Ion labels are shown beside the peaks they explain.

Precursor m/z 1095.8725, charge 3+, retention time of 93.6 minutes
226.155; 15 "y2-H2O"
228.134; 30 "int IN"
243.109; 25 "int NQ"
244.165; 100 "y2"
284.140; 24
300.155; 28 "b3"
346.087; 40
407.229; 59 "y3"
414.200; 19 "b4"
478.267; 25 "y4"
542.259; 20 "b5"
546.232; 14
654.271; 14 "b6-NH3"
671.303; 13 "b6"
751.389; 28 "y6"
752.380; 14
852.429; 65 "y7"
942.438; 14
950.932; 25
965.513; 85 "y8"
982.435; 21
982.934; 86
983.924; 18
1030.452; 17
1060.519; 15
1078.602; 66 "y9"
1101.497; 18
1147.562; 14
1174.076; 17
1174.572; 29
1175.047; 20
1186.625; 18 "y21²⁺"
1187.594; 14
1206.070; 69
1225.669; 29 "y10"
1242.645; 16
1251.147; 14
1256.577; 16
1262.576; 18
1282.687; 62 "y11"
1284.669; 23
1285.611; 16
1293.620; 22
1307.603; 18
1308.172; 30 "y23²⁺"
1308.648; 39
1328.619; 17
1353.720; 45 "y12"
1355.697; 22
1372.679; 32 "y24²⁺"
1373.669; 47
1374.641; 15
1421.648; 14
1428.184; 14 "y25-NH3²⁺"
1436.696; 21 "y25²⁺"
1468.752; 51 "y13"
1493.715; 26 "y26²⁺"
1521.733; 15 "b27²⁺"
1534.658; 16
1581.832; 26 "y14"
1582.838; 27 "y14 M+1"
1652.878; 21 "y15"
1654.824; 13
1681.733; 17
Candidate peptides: {"GEINQEDQSFLEDKALDAGFILTC[+71.0371]VAYPK": 0.75}
Precursor neutral mass: 3284.596 Da

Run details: Biological source: Ectocarpus siliculosus. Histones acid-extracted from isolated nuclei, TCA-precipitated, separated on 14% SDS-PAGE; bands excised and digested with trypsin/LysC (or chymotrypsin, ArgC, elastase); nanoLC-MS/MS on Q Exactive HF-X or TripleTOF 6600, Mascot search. Sample conditions: strain: Ec32; material: histones from isolated nuclei; extract: acid-extracted histones, SDS-PAGE gel band, protease digest. Proteolysis was carried out with trypsin. Fragment spectra were generated by HCD and measured on Q Exactive HF-X.